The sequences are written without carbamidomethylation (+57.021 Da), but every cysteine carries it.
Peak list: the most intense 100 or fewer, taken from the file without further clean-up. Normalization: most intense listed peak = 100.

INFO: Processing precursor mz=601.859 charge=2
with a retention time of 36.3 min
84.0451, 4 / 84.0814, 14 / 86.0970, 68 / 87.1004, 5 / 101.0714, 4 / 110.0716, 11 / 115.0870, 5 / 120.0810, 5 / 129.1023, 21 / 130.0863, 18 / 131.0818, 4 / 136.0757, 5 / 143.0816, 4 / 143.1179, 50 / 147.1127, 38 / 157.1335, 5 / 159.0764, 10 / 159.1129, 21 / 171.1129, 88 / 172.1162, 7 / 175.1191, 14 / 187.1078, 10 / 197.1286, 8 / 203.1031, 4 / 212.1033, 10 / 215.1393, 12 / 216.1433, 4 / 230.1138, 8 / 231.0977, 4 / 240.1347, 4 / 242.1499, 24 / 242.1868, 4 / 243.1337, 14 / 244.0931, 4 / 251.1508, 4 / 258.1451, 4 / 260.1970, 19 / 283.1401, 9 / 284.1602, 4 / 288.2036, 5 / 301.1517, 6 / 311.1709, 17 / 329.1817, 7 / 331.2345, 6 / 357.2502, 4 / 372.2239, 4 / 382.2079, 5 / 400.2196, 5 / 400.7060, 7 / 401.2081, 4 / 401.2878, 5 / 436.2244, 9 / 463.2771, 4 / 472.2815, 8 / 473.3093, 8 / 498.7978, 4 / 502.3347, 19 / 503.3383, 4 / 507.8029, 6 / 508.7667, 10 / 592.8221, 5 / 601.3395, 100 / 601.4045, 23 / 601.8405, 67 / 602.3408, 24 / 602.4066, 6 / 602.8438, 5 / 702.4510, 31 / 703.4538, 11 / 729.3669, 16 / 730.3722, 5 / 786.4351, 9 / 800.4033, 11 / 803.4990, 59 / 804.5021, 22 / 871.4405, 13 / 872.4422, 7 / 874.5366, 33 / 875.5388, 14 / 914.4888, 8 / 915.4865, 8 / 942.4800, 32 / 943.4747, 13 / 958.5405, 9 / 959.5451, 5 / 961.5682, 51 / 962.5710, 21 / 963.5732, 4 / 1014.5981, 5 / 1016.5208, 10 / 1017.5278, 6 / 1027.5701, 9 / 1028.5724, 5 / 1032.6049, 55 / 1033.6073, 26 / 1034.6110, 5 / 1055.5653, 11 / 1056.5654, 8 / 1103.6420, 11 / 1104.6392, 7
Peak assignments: 175.1191: y1 | 288.2036: y2 | 401.2878: y3 | 502.3347: y4 | 702.4510: y6 | 803.4990: y7 | 874.5366: y8 | 961.5682: y9 | 1032.6049: y10 | 1103.6420: y11 | 171.1129: b2 | 242.1499: b3 | 329.1817: b4 | 400.2196: b5 | 472.2815: y9-18^2+ | 1014.5981: y10-18 | 507.8029: y10-18^2+ | 311.1709: b4-18 | 382.2079: b5-18 | 143.1179: a2 | 372.2239: a5 | 115.0870: int AA-28 | 131.0818: int AS-28 | 143.0816: int AA | 159.0764: int AS | 197.1286: int TL-18 | 203.1031: int TT | 212.1033: int AAS-18 | 215.1393: int TL | 230.1138: int AAS | 301.1517: int AASA | 86.0970: immonium L/I | 87.1004: immonium L/I isotope | 172.1162: b2 isotope | 216.1433: int TL isotope | 503.3383: y4 isotope | 703.4538: y6 isotope | 804.5021: y7 isotope | 875.5388: y8 isotope | 962.5710: y9 isotope | 963.5732: y9 2nd isotope | 1033.6073: y10 isotope | 1034.6110: y10 2nd isotope | 1104.6392: y11 isotope
Top candidate: VAASATTVTLIR (0.99)
PTMs: none; Chemical formula: C52H95N15O17; Calculated mass: 1201.7030 Da; Explained intensity: 53%; Bond coverage: 10 of 11; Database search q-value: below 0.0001; Stretches of unproven order: T7-V8

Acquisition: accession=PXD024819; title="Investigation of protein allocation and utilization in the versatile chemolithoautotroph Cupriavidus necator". Organism: Cupriavidus necator H16. Conditions of this sample: strain: H16 (DSM 428); genome: GCA_000009285.2; material: whole cells; setting: chemostat steady state; medium: minimal medium, ammonium limitation (fructose carbon source); dilution rate: 0.20 per hour. Digestion: trypsin. Spectra were acquired by HCD fragmentation; the instrument was Q Exactive HF.